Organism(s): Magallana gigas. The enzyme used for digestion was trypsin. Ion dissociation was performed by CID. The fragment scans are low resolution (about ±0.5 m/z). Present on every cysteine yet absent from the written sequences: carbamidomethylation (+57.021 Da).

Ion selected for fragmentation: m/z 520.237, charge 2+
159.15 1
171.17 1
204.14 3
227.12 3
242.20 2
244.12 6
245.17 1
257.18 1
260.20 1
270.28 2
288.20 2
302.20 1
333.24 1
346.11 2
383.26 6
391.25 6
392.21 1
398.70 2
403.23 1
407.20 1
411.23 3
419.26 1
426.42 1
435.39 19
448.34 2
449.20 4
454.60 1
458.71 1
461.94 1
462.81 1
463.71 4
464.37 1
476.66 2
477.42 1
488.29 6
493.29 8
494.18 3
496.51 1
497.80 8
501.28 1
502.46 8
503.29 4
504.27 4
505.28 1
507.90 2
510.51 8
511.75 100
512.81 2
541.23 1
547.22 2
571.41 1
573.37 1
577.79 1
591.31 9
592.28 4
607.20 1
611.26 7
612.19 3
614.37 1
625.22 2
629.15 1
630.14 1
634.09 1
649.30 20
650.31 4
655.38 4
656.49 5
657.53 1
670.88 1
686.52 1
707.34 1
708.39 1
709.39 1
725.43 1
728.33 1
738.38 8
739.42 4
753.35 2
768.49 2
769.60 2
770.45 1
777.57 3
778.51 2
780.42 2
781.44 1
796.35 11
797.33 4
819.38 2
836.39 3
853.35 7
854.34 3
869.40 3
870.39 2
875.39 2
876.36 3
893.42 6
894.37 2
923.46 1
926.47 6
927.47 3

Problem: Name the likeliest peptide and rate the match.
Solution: WGFGVCEGK - very strong, 99%

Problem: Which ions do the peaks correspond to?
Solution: [(204.14, "y2+"), (244.12, "b2+"), (391.25, "b3+"), (392.21, "b3+ isotope"), (398.70, "y7++"), (493.29, "y4+"), (494.18, "y4+ isotope"), (547.22, "b5+"), (649.30, "y6+"), (650.31, "y6+ isotope"), (796.35, "y7+"), (797.33, "y7+ isotope"), (853.35, "y8+"), (854.34, "y8+ isotope"), (875.39, "b8-H2O+"), (893.42, "b8+"), (894.37, "b8+ isotope")]

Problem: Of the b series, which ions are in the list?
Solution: b2, b3, b5 and b8.